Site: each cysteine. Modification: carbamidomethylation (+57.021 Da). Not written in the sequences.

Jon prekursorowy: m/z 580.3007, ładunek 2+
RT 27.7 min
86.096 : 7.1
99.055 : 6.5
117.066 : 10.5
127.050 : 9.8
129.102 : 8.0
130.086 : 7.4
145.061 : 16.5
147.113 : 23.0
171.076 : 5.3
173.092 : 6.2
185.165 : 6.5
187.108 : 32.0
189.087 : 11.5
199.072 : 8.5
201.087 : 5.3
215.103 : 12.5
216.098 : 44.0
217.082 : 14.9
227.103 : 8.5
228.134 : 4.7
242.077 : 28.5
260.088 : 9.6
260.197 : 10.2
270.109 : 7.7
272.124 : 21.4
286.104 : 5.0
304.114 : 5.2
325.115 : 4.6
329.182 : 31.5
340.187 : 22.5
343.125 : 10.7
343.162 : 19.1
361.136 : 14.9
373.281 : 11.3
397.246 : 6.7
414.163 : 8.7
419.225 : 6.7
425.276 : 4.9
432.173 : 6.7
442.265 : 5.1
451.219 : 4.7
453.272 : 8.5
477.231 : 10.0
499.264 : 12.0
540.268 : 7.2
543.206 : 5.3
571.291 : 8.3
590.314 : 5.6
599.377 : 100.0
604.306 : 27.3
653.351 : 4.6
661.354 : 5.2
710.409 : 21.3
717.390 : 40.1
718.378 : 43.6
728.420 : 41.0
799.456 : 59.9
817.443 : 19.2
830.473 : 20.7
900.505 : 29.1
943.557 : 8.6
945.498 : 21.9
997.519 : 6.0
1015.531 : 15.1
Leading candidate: DVGAVGAISNEK
How sure: very high
PTMs: none | Molecular formula: C48H82N14O19 | Calculated mass: 1158.5881 Da | Error: -1.1 ppm | Matched intensity: 28% | Backbone bonds with an ion: 8 of 11 | Measured neutral mass: 1158.587 Da
Matched peaks: 86.096 [Imm-L/I] | 129.102 [y1-H2O] | 130.086 [y1-NH3] | 147.113 [y1] | 187.108 [a2] | 215.103 [b2] | 228.134 [internal VGA] | 272.124 [b3] | 329.182 [internal GAIS] | 343.162 [b4] | 477.231 [y4] | 571.291 [precursor-H2O(2+)] | 590.314 [y5] | 661.354 [y6] | 718.378 [y7] | 817.443 [y8] | 945.498 [y10]
Likely interfering peptide: GSDTAEPELIK, charge 2, m/z 580.30; its peaks: 145.061 [b2] | 260.088 [b3] | 260.197 [y2] | 361.136 [b4] | 373.281 [y3] | 432.173 [b5] | 599.377 [y5] | 728.420 [y6] | 799.456 [y7] | 900.505 [y8] | 1015.531 [y9]

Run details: organism=Prevotella intermedia ATCC 25611 = DSM 20706. Sample details: strain: ATCC 25611. Enzyme used for proteolysis: trypsin. Instrument of acquisition: Orbitrap Fusion Lumos.